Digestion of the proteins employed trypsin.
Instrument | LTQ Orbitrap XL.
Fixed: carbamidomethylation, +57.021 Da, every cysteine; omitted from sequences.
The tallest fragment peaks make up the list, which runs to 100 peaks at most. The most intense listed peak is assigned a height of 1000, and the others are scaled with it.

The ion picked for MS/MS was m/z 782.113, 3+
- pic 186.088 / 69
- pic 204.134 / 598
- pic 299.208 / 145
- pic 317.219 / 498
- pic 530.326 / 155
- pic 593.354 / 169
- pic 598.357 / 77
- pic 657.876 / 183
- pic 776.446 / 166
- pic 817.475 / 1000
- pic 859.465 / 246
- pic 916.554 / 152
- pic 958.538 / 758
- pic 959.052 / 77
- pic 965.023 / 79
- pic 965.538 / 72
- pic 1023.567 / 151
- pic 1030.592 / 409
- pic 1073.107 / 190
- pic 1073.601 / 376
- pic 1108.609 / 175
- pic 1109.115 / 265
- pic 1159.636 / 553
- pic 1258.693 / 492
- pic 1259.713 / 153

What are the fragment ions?
y2 at 204.134; b3 at 299.208; y3 at 317.219; y5 at 530.326; b11^2 at 593.354; b6 at 598.357; b12^2 at 657.876; precursor-NH3^3 at 776.446; y8 at 817.475; b8 at 859.465; y9 at 916.554; b9 at 958.538; y18^2 at 959.052; b18^2 at 965.023; y19^2 at 1023.567; y10 at 1030.592; y20^2 at 1073.107; y20^2 13C at 1073.601; y21^2 at 1108.609; y21^2 13C at 1109.115; y11 at 1159.636; y12 at 1258.693

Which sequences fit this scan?
KAVEGLFNVKVENVSTVNVLGK, probability 99%

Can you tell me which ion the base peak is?
m/z 817.475 corresponds to y8, i.e. the last 8 residues (STVNVLGK), charge 1+.

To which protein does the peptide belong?
Large ribosomal subunit protein uL23 (rplW, Q88QN3), residues 44 to 65.

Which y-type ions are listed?
y2, y3, y5, y8, y9, y10, y11, y12, y18, y19, y20 and y21.

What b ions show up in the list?
b3, b6, b8, b9, b11, b12 and b18.